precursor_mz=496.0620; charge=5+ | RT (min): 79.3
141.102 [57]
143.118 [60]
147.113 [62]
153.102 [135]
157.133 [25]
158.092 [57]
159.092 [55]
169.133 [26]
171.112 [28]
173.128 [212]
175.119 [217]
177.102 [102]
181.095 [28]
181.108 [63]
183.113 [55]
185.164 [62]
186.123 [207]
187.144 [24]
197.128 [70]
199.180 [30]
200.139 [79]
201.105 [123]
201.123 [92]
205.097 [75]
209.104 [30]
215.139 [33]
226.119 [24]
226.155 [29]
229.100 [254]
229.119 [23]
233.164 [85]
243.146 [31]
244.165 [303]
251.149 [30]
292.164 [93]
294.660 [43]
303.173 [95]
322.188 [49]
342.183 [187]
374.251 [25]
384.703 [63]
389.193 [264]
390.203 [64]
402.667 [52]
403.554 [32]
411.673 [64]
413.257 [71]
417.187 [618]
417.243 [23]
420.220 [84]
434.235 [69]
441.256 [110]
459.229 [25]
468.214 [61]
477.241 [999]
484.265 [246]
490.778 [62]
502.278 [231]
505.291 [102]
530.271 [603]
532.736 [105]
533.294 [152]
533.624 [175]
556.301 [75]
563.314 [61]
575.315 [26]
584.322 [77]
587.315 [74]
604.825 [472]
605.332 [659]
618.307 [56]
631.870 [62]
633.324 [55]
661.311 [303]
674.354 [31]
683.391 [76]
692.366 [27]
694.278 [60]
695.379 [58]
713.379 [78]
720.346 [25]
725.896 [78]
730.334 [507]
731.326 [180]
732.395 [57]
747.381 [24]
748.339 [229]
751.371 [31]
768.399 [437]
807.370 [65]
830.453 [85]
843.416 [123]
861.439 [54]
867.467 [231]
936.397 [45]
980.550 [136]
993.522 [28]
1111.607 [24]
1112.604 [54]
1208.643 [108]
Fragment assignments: 477.241 y5, 605.332 y6, 417.187 b4-H2O, 530.271 b5-H2O, 604.825 y11^2+, 768.399 y7, 661.311 b6-H2O, 229.100 PM internal, 484.265 y14^3+, 867.467 y8, 748.339 b7-H2O, 175.119 y1, 173.128 SL-CO internal, 186.123 GK internal, 342.183 PMI internal, 980.550 y9, 201.105 PM-CO internal, 441.256 PMIV internal, 1208.643 y11, 177.102 FG-CO internal, 303.173 y6^2+, 292.164 YK internal, 201.123 SL internal, 420.220 y4, 725.896 y14^2+, 556.301 y10^2+, 205.097 FG internal, 434.235 y8^2+, 181.108 AH-CO internal, 384.703 y7^2+, 490.778 y9^2+, 158.092 y1-NH3, 183.113 SL-H2O internal, 322.188 AHL internal, 294.660 y6-NH3^2+, 403.554 y11^3+, 243.146 GGK internal, 751.371 y7-NH3, 251.149 HL internal, 209.104 AH internal, 226.155 KP internal, 459.229 y5-H2O
Ranked matches:
1) EPAHLMSLFGGKPMIVYKGGTSR, 0.99
PTMs: none; Calculated monoisotopic mass: 2475.2767 Da; Precursor mass error: -1.2 ppm; Explained intensity: 63%; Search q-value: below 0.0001; Species: Equus caballus; Neutral mass: 2475.274 Da; Order not shown by the fragments: E1-F9, G10-K12, G20-S22

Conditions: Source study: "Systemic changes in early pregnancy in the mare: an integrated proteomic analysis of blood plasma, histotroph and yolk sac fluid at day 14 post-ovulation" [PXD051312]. Organism of origin: Equus caballus. The study examines systemic proteome changes in early equine pregnancy by comparing blood plasma from pregnant and non-pregnant Thoroughbred mares at day 14 after ovulation. Plasma results were aligned with proteomes of uterine fluid (histotroph) and conceptus yolk sac fluid from 14-day pregnant mares. Proteins were subjected to digestion with trypsin. Dissociation method: HCD.